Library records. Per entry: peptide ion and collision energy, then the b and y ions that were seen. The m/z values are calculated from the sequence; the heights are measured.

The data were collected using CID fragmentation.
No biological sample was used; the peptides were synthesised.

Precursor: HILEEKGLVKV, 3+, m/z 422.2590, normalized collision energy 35
118.086   0.1 <y1>, 126.079   0.1 <b2²⁺>
173.128   0.3 <y3²⁺>, 246.181   3.3 <y2>
247.142   0.4 <b4²⁺>, 251.150   9.3 <b2>
258.181   1.7 <y5²⁺>, 322.229   3.7 <y6²⁺>
345.250   100.0 <y3>, 364.234   7.7 <b3>
375.711   1.5 <b6²⁺>, 386.750   22.0 <y7²⁺>
458.334   1.7 <y4>, 460.764   1.7 <b8²⁺>
493.277   19.1 <b4>, 507.813   11.5 <y9²⁺>
510.298   10.9 <b9²⁺>, 515.355   21.7 <y5>
564.355   7.4 <y10²⁺>, 574.345   17.0 <b10²⁺>
622.320   8.8 <b5>, 643.450   0.8 <y6>
750.414   1.2 <b6>, 772.493   0.3 <y7>
807.436   0.2 <b7>, 901.535   0.3 <y8>
920.520   0.4 <b8>, 1019.588   1.4 <b9>

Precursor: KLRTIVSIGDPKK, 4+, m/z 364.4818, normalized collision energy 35
124.758   0.1 <y3³⁺>, 138.108   0.1 <y2²⁺>
147.113   2.1 <y1>, 163.101   0.1 <y4³⁺>
167.117   0.1 <b4³⁺>, 182.108   0.1 <y5³⁺>
186.634   71.9 <y3²⁺>, 204.811   0.1 <b5³⁺>
219.803   0.1 <y6³⁺>, 242.186   0.1 <b2>
244.147   2.5 <y4²⁺>, 248.813   0.1 <y7³⁺>
250.171   0.1 <b4²⁺>, 266.845   0.4 <b7³⁺>
272.658   0.8 <y5²⁺>, 275.208   2.3 <y2>
281.836   0.2 <y8³⁺>, 304.539   0.1 <b8³⁺>
306.713   0.4 <b5²⁺>, 319.531   0.1 <y9³⁺>
323.547   0.1 <b9³⁺>, 329.200   0.2 <y6²⁺>
353.213   0.4 <y10³⁺>, 356.247   1.2 <b6²⁺>
372.261   2.1 <y3>, 398.287   0.2 <b3>
399.763   2.2 <b7²⁺>, 405.247   0.3 <y11³⁺>
422.250   0.7 <y8²⁺>, 436.938   0.6 <b12³⁺>
442.942   6.3 <y12³⁺>, 456.305   2.0 <b8²⁺>
478.792   0.3 <y9²⁺>, 484.816   1.6 <b9²⁺>
487.287   0.4 <y4>, 499.335   0.2 <b4>
529.316   0.1 <y10²⁺>, 542.330   100.0 <b10²⁺>
544.309   2.8 <y5>, 612.419   0.3 <b5>
654.904   0.1 <b12²⁺>, 657.393   0.2 <y6>
711.488   1.0 <b6>, 744.425   0.1 <y7>
798.520   0.1 <b7>, 843.493   0.1 <y8>
911.604   0.1 <b8>, 956.578   0.1 <y9>

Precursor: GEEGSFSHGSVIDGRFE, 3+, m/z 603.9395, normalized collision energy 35
187.071   7.2 <b2>, 226.119   1.5 <y3²⁺>
295.129   1.5 <y2>, 312.143   2.1 <y5²⁺>
316.114   5.9 <b3>, 368.685   26.1 <y6²⁺>
373.135   1.9 <b4>, 416.167   0.4 <b8²⁺>
418.219   4.8 <y7²⁺>, 444.678   0.9 <b9²⁺>
451.230   1.2 <y3>, 460.167   2.1 <b5>
488.194   7.2 <b10²⁺>, 490.246   1.2 <y9²⁺>
508.251   27.2 <y4>, 537.728   24.8 <b11²⁺>
558.775   2.6 <y10²⁺>, 594.270   34.1 <b12²⁺>
607.236   0.7 <b6>, 623.278   70.0 <y5>
651.784   20.0 <b13²⁺>, 675.826   17.1 <y12²⁺>
680.294   1.3 <b14²⁺>, 694.268   0.7 <b7>
719.341   15.4 <y13²⁺>, 736.362   41.1 <y6>
747.852   63.2 <y14²⁺>, 758.345   5.7 <b15²⁺>
812.374   100.0 <y15²⁺>, 831.327   5.8 <b8>
831.879   10.5 <b16²⁺>, 835.431   5.2 <y7>
888.348   1.4 <b9>, 922.463   0.6 <y8>
975.380   3.9 <b10>, 979.484   1.6 <y9>
1074.449   19.4 <b11>, 1116.543   0.4 <y10>
1187.533   0.7 <b12>, 1350.644   0.1 <y12>

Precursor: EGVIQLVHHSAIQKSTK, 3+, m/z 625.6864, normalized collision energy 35
187.071   2.1 <b2>, 232.147   2.9 <y4²⁺>
248.160   1.9 <y2>, 286.140   13.8 <b3>
296.177   2.8 <y5²⁺>, 335.193   10.9 <y3>
352.719   2.3 <y6²⁺>, 388.237   2.7 <y7²⁺>
399.224   6.8 <b4>, 431.753   11.0 <y8²⁺>
463.287   8.3 <y4>, 500.283   17.9 <y9²⁺>
507.280   8.9 <b9²⁺>, 527.282   7.3 <b5>
568.812   61.4 <y10²⁺>, 586.315   9.4 <b11²⁺>
591.346   15.6 <y5>, 618.346   25.6 <y11²⁺>
640.366   2.9 <b6>, 674.888   99.1 <y12²⁺>
704.430   10.9 <y6>, 738.918   97.7 <y13²⁺>
739.435   97.7 <b7>, 770.933   6.5 <b14²⁺>
775.467   12.6 <y7>, 795.460   100.0 <y14²⁺>
814.449   5.4 <b15²⁺>, 844.994   13.7 <y15²⁺>
862.499   9.3 <y8>, 864.973   28.0 <b16²⁺>
876.494   2.2 <b8>, 999.558   3.2 <y9>
1013.553   2.0 <b9>, 1136.617   1.3 <y10>
1284.706   0.3 <b12>